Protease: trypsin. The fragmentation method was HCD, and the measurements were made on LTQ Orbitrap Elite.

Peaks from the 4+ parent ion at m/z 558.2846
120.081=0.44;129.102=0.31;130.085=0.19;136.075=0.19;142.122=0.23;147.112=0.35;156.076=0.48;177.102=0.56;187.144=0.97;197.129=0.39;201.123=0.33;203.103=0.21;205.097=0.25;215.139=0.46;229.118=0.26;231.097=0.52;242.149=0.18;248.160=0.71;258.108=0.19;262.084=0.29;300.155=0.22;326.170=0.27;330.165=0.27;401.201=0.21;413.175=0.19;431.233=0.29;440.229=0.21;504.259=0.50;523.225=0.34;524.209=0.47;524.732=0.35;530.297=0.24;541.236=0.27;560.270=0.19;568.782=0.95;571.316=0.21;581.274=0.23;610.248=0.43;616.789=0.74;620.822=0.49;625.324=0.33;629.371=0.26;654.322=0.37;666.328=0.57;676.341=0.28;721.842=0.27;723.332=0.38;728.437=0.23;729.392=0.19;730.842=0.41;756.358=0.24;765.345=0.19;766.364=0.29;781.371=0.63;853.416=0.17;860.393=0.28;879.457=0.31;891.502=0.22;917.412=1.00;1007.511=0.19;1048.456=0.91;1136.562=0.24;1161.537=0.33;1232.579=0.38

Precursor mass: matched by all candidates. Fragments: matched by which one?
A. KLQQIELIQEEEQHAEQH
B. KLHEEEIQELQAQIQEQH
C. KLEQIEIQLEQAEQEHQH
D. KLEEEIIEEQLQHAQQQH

The answer is B. The number of matched b and y ions is 2 for A, 14 for B, 1 for C and 1 for D.

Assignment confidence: 99%
Ions assigned:
568.782: b9++
504.259: b8++
156.076: y1+
524.209: y4-NH3+
654.322: y5+
523.225: y4-H2O+
625.324: b10++
879.457: b7+
431.233: b7-H2O++
766.364: b6+
676.341: y11++
541.236: y4+
1136.562: b9+
440.229: b7++
1007.511: b8+
413.175: y3+
560.270: b9-NH3++
765.345: y6-NH3+
853.416: y7+